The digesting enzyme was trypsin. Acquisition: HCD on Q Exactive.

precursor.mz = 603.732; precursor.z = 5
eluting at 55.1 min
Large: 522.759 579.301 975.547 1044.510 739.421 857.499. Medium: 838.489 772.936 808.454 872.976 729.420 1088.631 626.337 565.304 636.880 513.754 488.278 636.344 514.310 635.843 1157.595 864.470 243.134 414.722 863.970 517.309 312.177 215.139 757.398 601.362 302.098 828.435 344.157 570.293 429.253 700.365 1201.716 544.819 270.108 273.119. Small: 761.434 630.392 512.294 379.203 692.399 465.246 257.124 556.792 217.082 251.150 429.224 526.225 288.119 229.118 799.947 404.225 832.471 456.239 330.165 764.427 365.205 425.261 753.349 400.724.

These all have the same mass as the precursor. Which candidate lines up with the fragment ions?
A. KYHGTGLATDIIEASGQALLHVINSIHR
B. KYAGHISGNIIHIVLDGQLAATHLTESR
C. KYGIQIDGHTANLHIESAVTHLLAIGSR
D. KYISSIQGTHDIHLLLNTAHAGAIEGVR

A, KYHGTGLATDIIEASGQALLHVINSIHR. Match counts for b and y ions: 29 for A, 2 for B, 0 for C and 2 for D.

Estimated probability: 0.99
Matched peaks: 522.759 [b10^2+], 579.301 [b11^2+], 975.547 [y8], 1044.510 [b10], 739.421 [y6], 838.489 [y7], 772.936 [y14^2+], 808.454 [y15^2+], 872.976 [y16^2+], 729.420 [y13^2+], 1088.631 [y9], 626.337 [y5], 636.880 [y11^2+], 513.754 [b10-H2O^2+], 488.278 [y8^2+], 636.344 [b12^2+ M+1], 635.843 [b12^2+], 1157.595 [b11], 864.470 [y16-NH3^2+], 243.134 [internal IE], 414.722 [b8^2+], 863.970 [y16-H2O^2+], 312.177 [y2], 215.139 [internal IE-CO], 757.398 [b7], 601.362 [y10^2+], 828.435 [b8], 344.157 [internal ASGQ], 570.293 [b11-H2O^2+], 700.365 [b13^2+], 1201.716 [y10], 544.819 [y9^2+], 270.108 [internal ATD-H2O], 273.119 [internal SGQ], 512.294 [y4], 379.203 [b7^2+], 692.399 [y12-NH3^2+], 465.246 [b9^2+], 257.124 [internal GQA], 217.082 [internal TD], 251.150 [internal LH], 429.224 [b3], 288.119 [internal ATD], 229.118 [internal DI], 799.947 [y15-NH3^2+], 456.239 [b9-H2O^2+], 330.165 [internal TDI], 764.427 [y14-NH3^2+], 425.261 [y3]